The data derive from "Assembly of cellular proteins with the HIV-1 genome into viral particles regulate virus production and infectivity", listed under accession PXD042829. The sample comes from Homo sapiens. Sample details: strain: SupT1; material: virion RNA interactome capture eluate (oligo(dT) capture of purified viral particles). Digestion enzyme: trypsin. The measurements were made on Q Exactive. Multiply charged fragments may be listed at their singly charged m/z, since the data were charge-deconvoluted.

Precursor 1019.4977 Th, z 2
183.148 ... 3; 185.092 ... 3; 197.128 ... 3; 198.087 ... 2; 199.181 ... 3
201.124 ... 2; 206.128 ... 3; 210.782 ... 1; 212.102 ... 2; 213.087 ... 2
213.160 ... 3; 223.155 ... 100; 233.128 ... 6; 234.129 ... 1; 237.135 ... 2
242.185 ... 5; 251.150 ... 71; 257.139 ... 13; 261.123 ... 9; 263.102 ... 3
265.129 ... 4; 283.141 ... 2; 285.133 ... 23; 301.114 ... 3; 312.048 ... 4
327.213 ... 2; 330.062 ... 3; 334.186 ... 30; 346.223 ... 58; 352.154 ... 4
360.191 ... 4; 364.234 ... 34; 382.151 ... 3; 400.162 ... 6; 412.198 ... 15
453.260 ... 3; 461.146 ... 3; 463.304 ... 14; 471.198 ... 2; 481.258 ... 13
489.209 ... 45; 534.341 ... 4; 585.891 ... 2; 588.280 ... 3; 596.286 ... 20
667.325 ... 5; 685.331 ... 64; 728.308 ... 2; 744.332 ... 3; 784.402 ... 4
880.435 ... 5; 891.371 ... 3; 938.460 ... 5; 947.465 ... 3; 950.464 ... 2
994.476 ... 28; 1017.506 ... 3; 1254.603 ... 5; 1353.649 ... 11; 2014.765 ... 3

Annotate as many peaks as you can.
{"352.154": "y3+ +FDA", "489.209": "y4+ +H", "588.280": "y5+ +V", "685.331": "y6+ +P", "784.402": "y7+ +V", "947.465": "y8+ +Y", "251.150": "b2+ +HI", "364.234": "b3+ +I", "463.304": "b4+ +V", "534.341": "b5+ +A", "880.435": "b8+ +C[Carbamidomethyl]EG", "994.476": "b9+ +N", "1254.603": "b11+ +PY", "471.198": "y4-H2O+", "667.325": "y6-H2O+", "346.223": "b3-H2O+", "223.155": "a2+", "197.128": "internal-VP", "212.102": "internal-NP", "213.160": "internal-IV", "233.128": "internal-PY-CO", "237.135": "internal-VH", "257.139": "internal-HF-CO", "261.123": "internal-PY", "263.102": "internal-FD", "285.133": "internal-HF", "301.114": "internal-EGN", "334.186": "internal-PVH", "360.191": "internal-PYV", "400.162": "internal-HFD", "461.146": "internal-C[Carbamidomethyl]EGN", "481.258": "internal-PVHF", "596.286": "internal-PVHFD"}

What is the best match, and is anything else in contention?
{"HIIVAC[Carbamidomethyl]EGNPYVPVHFDA": "secure"}

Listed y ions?
y3, y4, y5, y6, y7 and y8.

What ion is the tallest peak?
Peak at m/z 223.155, assigned a2+: the first 2 residues (HI), charge 1+, minus CO.